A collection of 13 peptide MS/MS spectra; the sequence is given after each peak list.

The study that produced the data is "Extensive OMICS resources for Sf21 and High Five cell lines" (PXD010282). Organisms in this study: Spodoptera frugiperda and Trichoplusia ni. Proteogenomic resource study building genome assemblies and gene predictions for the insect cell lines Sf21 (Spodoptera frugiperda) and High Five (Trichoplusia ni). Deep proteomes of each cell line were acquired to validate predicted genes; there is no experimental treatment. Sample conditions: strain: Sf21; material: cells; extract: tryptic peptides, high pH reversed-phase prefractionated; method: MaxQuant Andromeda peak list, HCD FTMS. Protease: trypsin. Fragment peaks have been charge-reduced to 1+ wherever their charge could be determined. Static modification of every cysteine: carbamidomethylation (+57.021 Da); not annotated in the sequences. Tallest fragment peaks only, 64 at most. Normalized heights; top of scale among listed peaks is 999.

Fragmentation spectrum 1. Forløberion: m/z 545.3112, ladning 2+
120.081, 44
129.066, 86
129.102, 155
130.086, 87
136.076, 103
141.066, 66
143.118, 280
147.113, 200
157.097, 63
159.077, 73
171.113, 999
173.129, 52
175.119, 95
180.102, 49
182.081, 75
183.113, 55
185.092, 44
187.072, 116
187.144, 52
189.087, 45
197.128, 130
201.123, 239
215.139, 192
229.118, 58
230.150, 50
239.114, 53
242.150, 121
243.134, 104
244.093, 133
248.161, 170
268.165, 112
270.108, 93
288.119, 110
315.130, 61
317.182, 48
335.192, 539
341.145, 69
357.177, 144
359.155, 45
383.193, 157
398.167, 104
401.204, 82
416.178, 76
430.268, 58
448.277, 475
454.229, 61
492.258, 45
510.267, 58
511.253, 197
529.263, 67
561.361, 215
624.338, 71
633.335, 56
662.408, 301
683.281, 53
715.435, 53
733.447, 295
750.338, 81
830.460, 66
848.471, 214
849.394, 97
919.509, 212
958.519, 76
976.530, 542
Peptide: LGADATILSTK
P(correct): 99%
Also possible: n/a
Mods: none
Fragment annotation: b2 at 171.11 | y10 at 976.53 | y3 at 335.19 | y4 at 448.28 | y6 at 662.41 | y7 at 733.45 | a2 at 143.12 | int. LS at 201.12 | y5 at 561.36 | y8 at 848.47 | y9 at 919.51 | y1 at 147.11 | b6-H2O at 511.25 | int. TI at 215.14 | y2 at 248.16 | y1-H2O at 129.10 | b4 at 357.18 | int. GAD at 244.09 | int. TI-H2O at 197.13 | b3 at 242.15 | int. AD at 187.07 | int. DAT at 288.12 | int. DAT-H2O at 270.11 | y1-NH3 at 130.09 | int. GA at 129.07 | int. DATI at 401.20 | y10-H2O at 958.52 | int. AD-CO at 159.08 | b7-H2O at 624.34 | b6 at 529.26 | y8-H2O at 830.46 | int. GADA at 315.13 | y4-H2O at 430.27 | int. LS-H2O at 183.11 | y7-H2O at 715.44 | int. TI-CO at 187.14 | int. LS-CO at 173.13 | y2-H2O at 230.15 | y3-H2O at 317.18 | int. ST at 189.09 | int. ADAT at 359.16

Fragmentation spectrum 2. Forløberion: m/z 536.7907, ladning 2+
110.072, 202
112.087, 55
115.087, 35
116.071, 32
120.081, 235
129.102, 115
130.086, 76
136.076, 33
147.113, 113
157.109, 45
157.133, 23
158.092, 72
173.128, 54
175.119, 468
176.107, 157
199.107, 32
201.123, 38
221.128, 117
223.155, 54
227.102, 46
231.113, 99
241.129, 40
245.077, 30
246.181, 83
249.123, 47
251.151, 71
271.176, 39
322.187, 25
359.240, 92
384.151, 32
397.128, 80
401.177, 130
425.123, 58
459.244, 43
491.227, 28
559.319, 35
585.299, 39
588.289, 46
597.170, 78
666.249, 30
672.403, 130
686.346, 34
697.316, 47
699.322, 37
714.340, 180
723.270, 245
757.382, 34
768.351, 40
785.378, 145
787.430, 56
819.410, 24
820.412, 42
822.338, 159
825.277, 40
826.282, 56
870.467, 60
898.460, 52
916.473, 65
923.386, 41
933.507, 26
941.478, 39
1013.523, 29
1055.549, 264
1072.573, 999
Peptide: REDIAEAIR
P(correct): 99%
Also possible: n/a
Mods: none
From protein: Protein phosphatase 1B (LOC118275876, A0A2H1V8M8)
Protein positions: 87-95
Organism: Spodoptera frugiperda
Fragment annotation: parent at 1072.57 | y1 at 175.12 | b6 at 714.34 | b7 at 785.38 | y6 at 672.40 | b3 at 401.18 | y3 at 359.24 | y1-NH3 at 158.09 | y8 at 916.47 | a8 at 870.47 | y7 at 787.43 | immonium R-NH3 at 112.09 | b8 at 898.46 | b6-NH3 at 697.32 | b4-NH3 2+ at 249.12 | y1-H2O at 157.11 | b7-NH3 at 768.35 | b5 at 585.30 | y2-NH3 at 271.18 | y5 at 559.32 | a7 at 757.38 | a6 at 686.35 | b3-NH3 at 384.15

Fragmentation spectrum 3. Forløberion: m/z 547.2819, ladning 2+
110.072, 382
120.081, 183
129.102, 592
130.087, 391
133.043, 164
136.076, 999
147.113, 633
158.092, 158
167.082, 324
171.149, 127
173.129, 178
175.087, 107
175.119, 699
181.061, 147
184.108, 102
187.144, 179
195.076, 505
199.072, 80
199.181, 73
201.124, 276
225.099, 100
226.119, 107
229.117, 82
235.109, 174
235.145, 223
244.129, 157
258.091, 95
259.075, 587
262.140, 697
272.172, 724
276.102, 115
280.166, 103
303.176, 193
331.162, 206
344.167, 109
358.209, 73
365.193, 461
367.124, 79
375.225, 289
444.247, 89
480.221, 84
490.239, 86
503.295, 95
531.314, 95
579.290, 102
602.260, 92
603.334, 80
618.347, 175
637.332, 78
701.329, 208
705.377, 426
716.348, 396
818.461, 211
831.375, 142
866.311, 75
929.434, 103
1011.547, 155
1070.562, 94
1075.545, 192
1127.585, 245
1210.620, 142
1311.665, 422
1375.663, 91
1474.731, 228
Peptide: QM[Oxidation]ISSGVIDK
P(correct): 99%
Also possible: n/a
Mods: oxidation on M2
Fragment annotation: y2 at 262.14 | y1 at 147.11 | y1-H2O at 129.10 | b2-NH3 at 259.08 | y7 at 705.38 | y1-NH3 at 130.09 | y3 at 375.23 | y8 at 818.46 | b7-H2O at 701.33 | int. SSGV at 331.16 | y6 at 618.35 | y2-H2O at 244.13 | b2 at 276.10 | b9-H2O at 929.43 | y5 at 531.31 | b2-H2O at 258.09 | b6-H2O at 602.26

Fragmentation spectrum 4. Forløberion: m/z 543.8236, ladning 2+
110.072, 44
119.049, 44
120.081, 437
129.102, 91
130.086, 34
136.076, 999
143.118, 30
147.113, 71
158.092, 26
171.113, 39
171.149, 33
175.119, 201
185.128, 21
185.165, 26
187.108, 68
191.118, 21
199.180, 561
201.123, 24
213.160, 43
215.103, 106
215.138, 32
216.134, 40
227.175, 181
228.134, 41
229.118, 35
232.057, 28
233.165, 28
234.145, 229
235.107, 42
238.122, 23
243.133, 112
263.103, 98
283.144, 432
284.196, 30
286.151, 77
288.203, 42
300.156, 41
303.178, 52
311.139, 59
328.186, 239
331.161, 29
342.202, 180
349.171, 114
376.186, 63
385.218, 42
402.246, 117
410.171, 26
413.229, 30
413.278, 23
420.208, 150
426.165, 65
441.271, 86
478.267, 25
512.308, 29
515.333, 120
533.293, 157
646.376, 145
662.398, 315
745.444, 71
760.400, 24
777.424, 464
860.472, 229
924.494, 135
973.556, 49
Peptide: LLDVLLADSK
P(correct): 99%
Also possible: n/a
Mods: none
From protein: cyclin-dependent kinase (LOC118270113, A0A2H1V8G8)
Protein positions: 66-75
Organism: Spodoptera frugiperda
Fragment annotation: a2 at 199.18 | int. LDV at 328.19 | y8 at 860.47 | y2 at 234.15 | b2 at 227.18 | b3 at 342.20 | y5 at 533.29 | y4 at 420.21 | y6 at 646.38 | y3 at 349.17 | y1-H2O at 129.10 | b4 at 441.27 | y7 at 745.44 | y1 at 147.11 | y9 at 973.56 | int. LAD at 300.16 | y2-H2O at 216.13 | y1-NH3 at 130.09 | y3-H2O at 331.16 | a4 at 413.28

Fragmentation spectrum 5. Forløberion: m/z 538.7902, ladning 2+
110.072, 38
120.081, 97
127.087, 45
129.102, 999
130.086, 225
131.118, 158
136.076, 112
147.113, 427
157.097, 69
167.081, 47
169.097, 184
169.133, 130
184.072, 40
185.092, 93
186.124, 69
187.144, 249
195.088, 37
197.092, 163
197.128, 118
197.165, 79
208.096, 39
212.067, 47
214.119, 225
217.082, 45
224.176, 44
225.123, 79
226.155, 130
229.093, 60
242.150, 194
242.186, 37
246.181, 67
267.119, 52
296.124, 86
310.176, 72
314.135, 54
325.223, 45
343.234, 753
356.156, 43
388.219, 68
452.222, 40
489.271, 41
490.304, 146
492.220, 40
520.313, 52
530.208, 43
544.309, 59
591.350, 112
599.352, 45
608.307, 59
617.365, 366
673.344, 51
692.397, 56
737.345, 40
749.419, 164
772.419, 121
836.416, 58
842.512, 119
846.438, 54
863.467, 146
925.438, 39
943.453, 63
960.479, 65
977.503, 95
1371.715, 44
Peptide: VNNGTTFPVK
P(correct): 99%
Also possible: n/a
Mods: none
Fragment annotation: y1-H2O at 129.10 | y3 at 343.23 | y1 at 147.11 | y1-NH3 at 130.09 | b2 at 214.12 | y7 at 749.42 | b2-NH3 at 197.09 | y8 at 863.47 | y4 at 490.30 | y5 at 591.35 | immonium F at 120.08 | y9 at 977.50 | a2 at 186.12 | y2 at 246.18 | y9-NH3 at 960.48 | y6 at 692.40 | y8-NH3 at 846.44 | y3-H2O at 325.22

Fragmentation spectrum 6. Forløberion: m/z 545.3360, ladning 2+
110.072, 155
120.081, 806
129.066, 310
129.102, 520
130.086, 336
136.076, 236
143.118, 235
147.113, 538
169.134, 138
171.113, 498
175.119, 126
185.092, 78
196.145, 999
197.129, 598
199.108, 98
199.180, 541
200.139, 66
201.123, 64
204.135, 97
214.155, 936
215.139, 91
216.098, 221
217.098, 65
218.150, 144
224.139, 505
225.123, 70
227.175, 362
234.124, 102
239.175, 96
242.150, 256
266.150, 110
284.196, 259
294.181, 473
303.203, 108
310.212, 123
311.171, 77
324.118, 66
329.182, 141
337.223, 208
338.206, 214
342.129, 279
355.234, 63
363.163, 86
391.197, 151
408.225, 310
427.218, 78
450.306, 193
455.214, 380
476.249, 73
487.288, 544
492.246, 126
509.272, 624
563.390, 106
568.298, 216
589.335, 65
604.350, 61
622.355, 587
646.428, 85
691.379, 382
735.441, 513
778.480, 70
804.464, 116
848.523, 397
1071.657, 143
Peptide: QIILLTNFK
P(correct): 99%
Also possible: n/a
Mods: none
Fragment annotation: a2 at 214.16 | immonium F at 120.08 | y4 at 509.27 | int. LT-H2O at 197.13 | y5 at 622.36 | int. II-CO at 199.18 | y1 at 147.11 | y1-H2O at 129.10 | y6 at 735.44 | b2-H2O at 224.14 | y2 at 294.18 | y7 at 848.52 | int. II at 227.18 | y1-NH3 at 130.09 | y3 at 408.23 | b2 at 242.15 | int. TN at 216.10 | b3-NH3 at 338.21 | b3-H2O at 337.22 | b4-H2O at 450.31 | y3-NH3 at 391.20 | int. LTN at 329.18 | y4-NH3 at 492.25 | b5-H2O at 563.39 | int. LT at 215.14 | int. LTN-H2O at 311.17 | int. LTNF at 476.25 | b2-NH3 at 225.12 | b7-H2O at 778.48 | b3 at 355.23 | y5-H2O at 604.35

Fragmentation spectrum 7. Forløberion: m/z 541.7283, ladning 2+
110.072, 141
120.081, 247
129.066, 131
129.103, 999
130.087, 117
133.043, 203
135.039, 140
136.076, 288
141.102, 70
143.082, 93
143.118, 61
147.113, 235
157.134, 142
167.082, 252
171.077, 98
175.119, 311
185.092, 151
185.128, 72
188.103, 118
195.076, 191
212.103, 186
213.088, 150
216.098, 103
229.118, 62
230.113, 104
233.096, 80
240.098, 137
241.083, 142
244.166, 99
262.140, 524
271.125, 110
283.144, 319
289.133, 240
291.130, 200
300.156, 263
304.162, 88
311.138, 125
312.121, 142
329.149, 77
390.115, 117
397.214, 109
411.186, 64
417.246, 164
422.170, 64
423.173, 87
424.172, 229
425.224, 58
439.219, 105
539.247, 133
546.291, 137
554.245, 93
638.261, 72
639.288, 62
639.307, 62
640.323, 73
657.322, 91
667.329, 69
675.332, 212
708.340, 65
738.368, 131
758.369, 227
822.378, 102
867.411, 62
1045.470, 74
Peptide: EMM[Oxidation]EELER
P(correct): 90%
Also possible: n/a
Mods: oxidation on M3
Fragment annotation: y1 at 175.12 | y6-CH4SO at 758.37 | y5 at 675.33 | y3 at 417.25 | y4 at 546.29 | b3-H2O at 390.12 | y5-H2O at 657.32 | y2 at 304.16 | a2 at 233.10

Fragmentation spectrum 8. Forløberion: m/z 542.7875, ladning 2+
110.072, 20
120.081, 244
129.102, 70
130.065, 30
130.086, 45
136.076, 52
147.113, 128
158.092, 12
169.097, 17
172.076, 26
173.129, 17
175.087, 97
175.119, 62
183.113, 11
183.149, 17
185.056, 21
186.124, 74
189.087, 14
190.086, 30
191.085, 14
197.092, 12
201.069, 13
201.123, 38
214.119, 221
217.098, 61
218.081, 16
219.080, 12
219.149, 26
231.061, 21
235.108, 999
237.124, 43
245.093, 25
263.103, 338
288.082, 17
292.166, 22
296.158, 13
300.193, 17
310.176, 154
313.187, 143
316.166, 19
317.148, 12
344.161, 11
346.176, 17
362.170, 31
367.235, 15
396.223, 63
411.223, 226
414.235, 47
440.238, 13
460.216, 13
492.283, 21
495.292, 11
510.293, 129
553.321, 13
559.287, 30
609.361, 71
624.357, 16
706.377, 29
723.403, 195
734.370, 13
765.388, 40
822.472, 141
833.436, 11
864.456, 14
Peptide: DFVNVVTYK
P(correct): 99%
Also possible: n/a
Mods: none
Fragment annotation: a2 at 235.11 | b2 at 263.10 | immonium F at 120.08 | y3 at 411.22 | int. VN at 214.12 | y6 at 723.40 | y2 at 310.18 | int. VNV at 313.19 | y7 at 822.47 | y4 at 510.29 | y1 at 147.11 | int. VN-CO at 186.12 | y5 at 609.36 | y1-H2O at 129.10 | immonium Y at 136.08 | int. NVVT at 414.24 | y1-NH3 at 130.09 | int. VT at 201.12 | b3 at 362.17 | y6-NH3 at 706.38 | b2-H2O at 245.09 | y2-H2O at 292.17 | y4-H2O at 492.28 | int. VVT at 300.19 | int. VT-CO at 173.13 | b3-H2O at 344.16 | int. VT-H2O at 183.11

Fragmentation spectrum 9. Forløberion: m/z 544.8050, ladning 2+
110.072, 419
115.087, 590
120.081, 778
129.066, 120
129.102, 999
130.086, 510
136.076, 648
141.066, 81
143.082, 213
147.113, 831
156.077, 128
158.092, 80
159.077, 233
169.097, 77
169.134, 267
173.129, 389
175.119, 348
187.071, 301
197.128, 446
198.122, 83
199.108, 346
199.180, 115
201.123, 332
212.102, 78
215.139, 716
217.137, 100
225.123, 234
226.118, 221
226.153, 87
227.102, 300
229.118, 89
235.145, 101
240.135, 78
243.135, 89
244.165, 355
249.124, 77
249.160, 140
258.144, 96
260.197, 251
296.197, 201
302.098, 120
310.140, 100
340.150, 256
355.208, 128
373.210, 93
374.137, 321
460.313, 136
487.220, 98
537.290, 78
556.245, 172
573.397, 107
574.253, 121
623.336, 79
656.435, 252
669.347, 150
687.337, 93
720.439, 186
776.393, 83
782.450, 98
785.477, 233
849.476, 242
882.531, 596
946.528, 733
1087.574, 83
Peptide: AAPEM[Oxidation]ISLLK
P(correct): 99%
Also possible: n/a
Mods: oxidation on M5
Fragment annotation: y1-H2O at 129.10 | y1 at 147.11 | y8 at 946.53 | y8-CH4SO at 882.53 | a2 at 115.09 | y1-NH3 at 130.09 | int. PEM[Oxidation] at 374.14 | y6-CH4SO at 656.44 | y2 at 260.20 | y7 at 849.48 | y7-CH4SO at 785.48 | b2 at 143.08 | y6 at 720.44 | y4 at 460.31 | int. PEM[Oxidation]IS at 574.25 | y5 at 573.40 | int. PEM[Oxidation]I at 487.22 | int. PEM[Oxidation]ISL at 687.34 | b3 at 240.14

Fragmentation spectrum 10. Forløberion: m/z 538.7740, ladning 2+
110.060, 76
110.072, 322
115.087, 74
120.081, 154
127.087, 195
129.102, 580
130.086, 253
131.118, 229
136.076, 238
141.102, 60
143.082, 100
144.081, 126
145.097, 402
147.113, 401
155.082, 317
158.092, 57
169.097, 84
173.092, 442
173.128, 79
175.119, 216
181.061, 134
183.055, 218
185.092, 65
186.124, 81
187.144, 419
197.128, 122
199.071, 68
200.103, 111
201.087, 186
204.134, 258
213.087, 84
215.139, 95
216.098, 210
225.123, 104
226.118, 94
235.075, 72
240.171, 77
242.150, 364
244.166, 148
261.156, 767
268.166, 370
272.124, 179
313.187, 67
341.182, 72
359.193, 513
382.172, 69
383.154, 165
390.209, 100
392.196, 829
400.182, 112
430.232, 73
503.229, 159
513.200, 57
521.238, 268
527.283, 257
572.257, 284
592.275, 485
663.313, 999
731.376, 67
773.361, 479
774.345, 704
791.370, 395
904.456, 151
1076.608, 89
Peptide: ATIQAAEMGGK
P(correct): 99%
Also possible: n/a
Mods: none
Fragment annotation: y7 at 663.31 | y4 at 392.20 | y3 at 261.16 | y8-NH3 at 774.35 | y1-H2O at 129.10 | y6 at 592.28 | y8-H2O at 773.36 | b2 at 173.09 | int. TI-CO at 187.14 | a2 at 145.10 | y1 at 147.11 | y8 at 791.37 | b3-H2O at 268.17 | int. IQ at 242.15 | b2-H2O at 155.08 | y5 at 521.24 | y2 at 204.13 | y1-NH3 at 130.09 | int. AE at 201.09 | int. AAE at 272.12 | y5-H2O at 503.23 | y9 at 904.46 | int. TI-H2O at 197.13 | int. QAAE at 400.18 | int. QA at 200.10 | int. AA at 143.08 | int. TI at 215.14 | y2-H2O at 186.12 | int. AA-CO at 115.09 | int. IQA at 313.19

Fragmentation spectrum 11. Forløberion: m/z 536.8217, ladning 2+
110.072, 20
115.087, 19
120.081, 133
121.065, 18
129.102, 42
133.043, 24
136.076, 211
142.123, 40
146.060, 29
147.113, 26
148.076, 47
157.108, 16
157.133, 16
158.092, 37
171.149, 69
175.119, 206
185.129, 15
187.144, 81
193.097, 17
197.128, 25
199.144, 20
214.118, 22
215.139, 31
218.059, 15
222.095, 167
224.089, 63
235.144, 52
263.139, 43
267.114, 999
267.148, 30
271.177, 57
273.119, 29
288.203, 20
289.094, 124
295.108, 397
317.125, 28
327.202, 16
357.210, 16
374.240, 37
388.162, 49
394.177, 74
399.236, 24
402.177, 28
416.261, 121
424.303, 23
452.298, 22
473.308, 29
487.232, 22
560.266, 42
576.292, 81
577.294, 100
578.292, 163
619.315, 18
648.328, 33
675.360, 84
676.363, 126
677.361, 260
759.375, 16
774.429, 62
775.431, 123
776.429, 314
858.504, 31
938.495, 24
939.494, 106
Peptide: ITSNALVNLK
P(correct): 90%
Also possible: n/a
Mods: none
Fragment annotation: a2 at 187.14 | y1-H2O at 129.10 | y3 at 374.24 | b2 at 215.14 | y8 at 858.50 | y4 at 473.31 | y1 at 147.11 | b2-H2O at 197.13 | y3-NH3 at 357.21

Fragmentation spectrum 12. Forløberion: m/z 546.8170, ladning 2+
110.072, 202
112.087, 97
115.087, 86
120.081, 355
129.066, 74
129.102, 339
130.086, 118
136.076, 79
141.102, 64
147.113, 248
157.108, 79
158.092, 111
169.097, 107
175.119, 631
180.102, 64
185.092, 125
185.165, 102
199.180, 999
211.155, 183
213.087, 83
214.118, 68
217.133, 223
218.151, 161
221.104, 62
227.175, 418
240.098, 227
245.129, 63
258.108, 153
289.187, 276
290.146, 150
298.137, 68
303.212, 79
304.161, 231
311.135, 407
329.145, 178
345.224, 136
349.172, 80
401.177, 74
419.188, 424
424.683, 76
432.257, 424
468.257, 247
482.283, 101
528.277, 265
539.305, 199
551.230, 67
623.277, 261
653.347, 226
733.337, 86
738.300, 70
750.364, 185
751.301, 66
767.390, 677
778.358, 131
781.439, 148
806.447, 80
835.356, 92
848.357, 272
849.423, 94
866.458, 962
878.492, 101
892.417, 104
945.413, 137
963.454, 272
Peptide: LIVNNGHGLR
P(correct): 99%
Also possible: n/a
Mods: none
From protein: Inositol-1-monophosphatase (LOC118264037, A0A2H1WRD3)
Protein positions: 180-189
Organism: Spodoptera frugiperda
Fragment annotation: a2 at 199.18 | y8 at 866.46 | y7 at 767.39 | y1 at 175.12 | b2 at 227.18 | y6 at 653.35 | immonium H at 110.07 | y5 at 539.31 | y7-NH3 at 750.36 | y3 at 345.22 | y1-NH3 at 158.09 | y4 at 482.28 | immonium R-NH3 at 112.09 | y1-H2O at 157.11

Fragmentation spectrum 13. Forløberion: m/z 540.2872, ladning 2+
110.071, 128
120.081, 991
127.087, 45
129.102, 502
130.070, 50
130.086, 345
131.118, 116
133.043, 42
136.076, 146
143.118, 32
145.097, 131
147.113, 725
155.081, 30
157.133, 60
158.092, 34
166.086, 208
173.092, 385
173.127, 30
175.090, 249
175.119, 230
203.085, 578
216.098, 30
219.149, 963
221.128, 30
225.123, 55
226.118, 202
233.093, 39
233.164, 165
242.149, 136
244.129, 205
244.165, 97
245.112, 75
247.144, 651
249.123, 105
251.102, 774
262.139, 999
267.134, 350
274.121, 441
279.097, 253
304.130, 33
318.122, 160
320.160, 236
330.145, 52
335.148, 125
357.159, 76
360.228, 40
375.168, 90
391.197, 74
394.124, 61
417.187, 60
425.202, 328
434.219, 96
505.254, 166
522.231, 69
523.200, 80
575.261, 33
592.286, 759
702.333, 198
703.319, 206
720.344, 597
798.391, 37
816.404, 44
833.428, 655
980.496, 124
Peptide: VFLQSAVCR
P(correct): 99%
Also possible: n/a
Mods: only the fixed ones
Fragment annotation: immonium F at 120.08 | a2 at 219.15 | y5 at 592.29 | y7 at 833.43 | b2 at 247.14 | y6 at 720.34 | y1 at 175.12 | y6-NH3 at 703.32 | y6-H2O at 702.33 | y4 at 505.25 | y2-NH3 at 318.12 | int. LQ at 242.15 | y2 at 335.15 | y8 at 980.50 | y3 at 434.22 | y3-NH3 at 417.19 | y7-NH3 at 816.40 | immonium C(cam) at 133.04 | b3 at 360.23 | y1-NH3 at 158.09 | y5-NH3 at 575.26 | int. QS at 216.10